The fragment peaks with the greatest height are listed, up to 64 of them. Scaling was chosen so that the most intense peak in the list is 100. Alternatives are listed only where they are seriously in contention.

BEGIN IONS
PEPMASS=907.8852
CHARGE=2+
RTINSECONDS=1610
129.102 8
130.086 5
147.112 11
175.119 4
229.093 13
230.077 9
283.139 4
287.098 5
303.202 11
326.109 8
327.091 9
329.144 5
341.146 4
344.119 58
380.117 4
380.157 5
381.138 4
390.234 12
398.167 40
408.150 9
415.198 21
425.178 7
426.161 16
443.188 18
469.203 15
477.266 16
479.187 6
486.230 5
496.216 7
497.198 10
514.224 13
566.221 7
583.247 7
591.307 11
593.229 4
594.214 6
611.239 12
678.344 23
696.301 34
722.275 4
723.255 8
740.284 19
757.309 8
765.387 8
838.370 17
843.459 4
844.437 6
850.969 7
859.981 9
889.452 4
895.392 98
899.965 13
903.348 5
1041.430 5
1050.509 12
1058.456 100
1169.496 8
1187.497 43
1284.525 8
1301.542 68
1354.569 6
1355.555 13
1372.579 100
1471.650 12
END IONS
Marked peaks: y13 1372.579, y10 1058.456, y9 895.392, y12 1301.542, b4 344.119, y11 1187.497, y7 678.344, b8-NH3 740.284, b5 443.188, y8 838.370, y5 477.266, b5-NH3 426.161, b3 229.093, y13-NH3 1355.555, b6 514.224, y4 390.234, b7-NH3 611.239, y14 1471.650, y6 591.307, y1 147.112, y3 303.202, b6-NH3 497.198, int. ND 230.077, b4-NH3 327.091, b4-H2O 326.109, y1-H2O 129.102, y12-NH3 1284.525, y11-H2O 1169.496, b8 757.309, b6-H2O 496.216, b5-H2O 425.178, y13-H2O 1354.569, b9-NH3 903.348, y1-NH3 130.086, int. NDV 329.144, a6 486.230, y10-NH3 1041.430, int. GND 287.098
Candidate: GGNDVANEYGC[Carbamidomethyl]SNSSGVK (99%)
PTMs: carbamidomethylation on C11
Chemical formula: C71H111N23O31S
Backbone bonds with an ion: 14 of 17
From protein: Complex I-B17 (100116819, A0A7M6URY2)
Protein's organism: Nasonia vitripennis
Observed mass: 1813.756 Da
Stretches of unproven order: G1-N3, G16-V17

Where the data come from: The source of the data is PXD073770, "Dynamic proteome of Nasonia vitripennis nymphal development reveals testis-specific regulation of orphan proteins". Organism(s): Nasonia vitripennis. Enzyme: trypsin. MS/MS acquired on Q Exactive HF.